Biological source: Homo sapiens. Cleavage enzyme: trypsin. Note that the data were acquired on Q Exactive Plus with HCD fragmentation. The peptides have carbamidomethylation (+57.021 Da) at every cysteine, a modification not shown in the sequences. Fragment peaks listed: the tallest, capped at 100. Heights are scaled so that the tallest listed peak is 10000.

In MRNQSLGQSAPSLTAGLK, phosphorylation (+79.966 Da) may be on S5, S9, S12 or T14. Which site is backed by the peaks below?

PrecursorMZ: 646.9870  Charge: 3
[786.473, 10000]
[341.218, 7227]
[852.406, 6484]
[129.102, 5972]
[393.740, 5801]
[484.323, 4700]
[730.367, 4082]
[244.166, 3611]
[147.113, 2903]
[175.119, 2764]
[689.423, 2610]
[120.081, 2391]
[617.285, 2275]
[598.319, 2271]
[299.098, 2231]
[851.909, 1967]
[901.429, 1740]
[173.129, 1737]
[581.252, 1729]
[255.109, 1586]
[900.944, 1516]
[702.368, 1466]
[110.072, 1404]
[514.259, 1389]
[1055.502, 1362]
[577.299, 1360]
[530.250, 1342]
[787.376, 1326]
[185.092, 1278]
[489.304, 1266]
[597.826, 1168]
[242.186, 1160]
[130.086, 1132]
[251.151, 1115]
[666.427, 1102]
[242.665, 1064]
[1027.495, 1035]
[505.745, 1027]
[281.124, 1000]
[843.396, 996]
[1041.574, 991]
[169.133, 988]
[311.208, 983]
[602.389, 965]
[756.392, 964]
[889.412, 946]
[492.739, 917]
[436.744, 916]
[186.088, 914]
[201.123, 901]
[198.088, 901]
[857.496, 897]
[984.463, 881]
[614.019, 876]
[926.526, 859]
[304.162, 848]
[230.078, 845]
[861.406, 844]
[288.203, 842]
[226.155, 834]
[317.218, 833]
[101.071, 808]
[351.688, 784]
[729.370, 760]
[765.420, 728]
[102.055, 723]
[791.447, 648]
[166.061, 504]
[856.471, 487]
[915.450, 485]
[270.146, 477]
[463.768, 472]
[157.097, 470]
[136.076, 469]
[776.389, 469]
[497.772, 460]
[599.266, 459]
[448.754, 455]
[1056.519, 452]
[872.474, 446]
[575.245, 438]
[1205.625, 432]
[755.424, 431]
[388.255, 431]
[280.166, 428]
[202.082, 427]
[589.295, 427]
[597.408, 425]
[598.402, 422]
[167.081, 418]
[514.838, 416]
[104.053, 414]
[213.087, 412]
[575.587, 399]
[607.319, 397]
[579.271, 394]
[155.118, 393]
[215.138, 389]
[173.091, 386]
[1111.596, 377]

Site = S9; peptide = MRNQSLGQS[+79.9663]APSLTAGLK. Supporting ion data: y(8)++ at 393.740, y(7) at 689.423 and y(8) at 786.473. Fit: S9, not S12. b(5) at 617.285, b(6) at 730.367 and b(8) at 915.450 can be matched with the modification on S9, but not with it on S5. Fits S9, not T14: y(8)++ at 393.740, y(7) at 689.423 and y(8) at 786.473.

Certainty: 0.99
Peak annotations: imm Q (101.071), imm M (104.053), y(1)-H2O (129.102), y(1)-NH3 (130.086), y(1) (147.113), y(2)-H2O (242.186), y(3) (317.218), y(4) (388.255), y(8)++ (393.740), y(10)-H3PO4++ (463.768), y(5) (489.304), b(9)-H3PO4++ (492.739), b(4) (530.250), b(5)-H2O (599.266), y(6) (602.389), b(5) (617.285), y(7) (689.423), a(6) (702.368), b(6) (730.367), y(8) (786.473), b(8) (915.450), y(10)-H3PO4 (926.526), b(9)-H3PO4 (984.463), b(10)-H3PO4 (1055.502)